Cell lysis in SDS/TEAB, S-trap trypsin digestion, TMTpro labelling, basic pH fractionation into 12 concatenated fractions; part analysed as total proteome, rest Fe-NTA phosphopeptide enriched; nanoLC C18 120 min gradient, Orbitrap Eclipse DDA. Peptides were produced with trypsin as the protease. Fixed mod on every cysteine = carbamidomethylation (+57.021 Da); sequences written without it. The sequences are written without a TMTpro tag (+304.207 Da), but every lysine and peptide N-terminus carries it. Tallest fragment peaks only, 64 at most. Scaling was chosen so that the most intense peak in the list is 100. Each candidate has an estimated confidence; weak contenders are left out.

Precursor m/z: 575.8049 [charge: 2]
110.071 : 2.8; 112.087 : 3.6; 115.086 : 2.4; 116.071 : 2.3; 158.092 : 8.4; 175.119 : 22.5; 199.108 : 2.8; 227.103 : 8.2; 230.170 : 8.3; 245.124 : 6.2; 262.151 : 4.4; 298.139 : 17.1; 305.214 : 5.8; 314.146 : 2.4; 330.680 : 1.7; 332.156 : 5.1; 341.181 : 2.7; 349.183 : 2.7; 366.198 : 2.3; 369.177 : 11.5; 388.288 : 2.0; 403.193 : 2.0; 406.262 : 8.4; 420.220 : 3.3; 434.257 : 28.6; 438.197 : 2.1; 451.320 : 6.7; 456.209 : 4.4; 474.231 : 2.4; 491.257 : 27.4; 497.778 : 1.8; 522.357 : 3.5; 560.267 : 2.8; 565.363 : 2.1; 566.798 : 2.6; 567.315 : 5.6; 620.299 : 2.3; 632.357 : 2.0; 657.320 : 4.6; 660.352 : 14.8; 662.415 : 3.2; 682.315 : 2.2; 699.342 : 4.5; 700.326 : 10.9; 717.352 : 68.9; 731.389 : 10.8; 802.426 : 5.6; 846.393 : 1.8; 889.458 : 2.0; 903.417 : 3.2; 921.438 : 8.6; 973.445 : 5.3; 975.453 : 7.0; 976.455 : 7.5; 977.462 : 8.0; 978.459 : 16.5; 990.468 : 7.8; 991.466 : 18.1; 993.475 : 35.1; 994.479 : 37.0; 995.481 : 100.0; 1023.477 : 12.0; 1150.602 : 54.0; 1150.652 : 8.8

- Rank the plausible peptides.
  EPEAASSR
Assignment confidence: firm, 99%
Next best: n/a

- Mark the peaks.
  y1+	175.119
y2+	262.151
y3+	349.183
y4+	420.220
y5+	491.257
y6+	620.299
y7+	717.352
b1+	434.257
b3+	660.352
b4+	731.389
b5+	802.426
b6+	889.458
y1-NH3+	158.092
y2-NH3+	245.124
y3-NH3+	332.156
y4-NH3+	403.193
y5-NH3+	474.231
y7-H2O+	699.342
y7-NH3+	700.326
a1+	406.262
a3+	632.357
p-H2O++	566.798
p+	1150.602
internal PEA	298.139
internal PEAA	369.177
internal PEAAS	456.209
imm(R-NH3)	112.087
cleaved tag	305.214

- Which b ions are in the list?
  b1, b3, b4, b5 and b6.

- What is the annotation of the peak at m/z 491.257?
  The peak at m/z 491.257 comes from y5+, that is, the last 5 residues (AASSR), charge 1+.

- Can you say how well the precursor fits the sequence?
  That is an error of +0.2 ppm, since the calculated m/z is 575.8048.